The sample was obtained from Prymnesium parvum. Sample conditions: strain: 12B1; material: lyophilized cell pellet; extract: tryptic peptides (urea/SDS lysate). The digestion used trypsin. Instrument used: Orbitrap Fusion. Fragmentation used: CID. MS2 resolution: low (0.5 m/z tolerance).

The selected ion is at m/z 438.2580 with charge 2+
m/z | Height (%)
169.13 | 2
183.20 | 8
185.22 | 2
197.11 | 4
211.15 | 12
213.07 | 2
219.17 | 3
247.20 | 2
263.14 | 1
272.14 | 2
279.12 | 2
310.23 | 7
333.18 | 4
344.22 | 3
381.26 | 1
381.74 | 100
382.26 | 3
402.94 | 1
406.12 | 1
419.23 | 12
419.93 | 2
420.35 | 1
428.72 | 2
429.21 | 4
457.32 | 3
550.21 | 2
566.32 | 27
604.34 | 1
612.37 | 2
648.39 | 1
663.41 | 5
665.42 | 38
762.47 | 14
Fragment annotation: 272.14 = y2 +PR; 419.23 = y3 +F; 566.32 = y4 +F; 665.42 = y5 +V; 333.18 = y5^2; 762.47 = y6 +P; 381.74 = y6^2; 211.15 = b2 +IP; 310.23 = b3 +V; 457.32 = b4 +F; 604.34 = b5 +F; 183.20 = a2
Best match: IPVFFPR
Assignment confidence: almost certain, 99%
Close rivals: none
Modifications: none
Formula: C45H66N10O8
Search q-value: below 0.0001
Species: Prymnesium parvum
Residues whose order the peaks leave open: P6-R7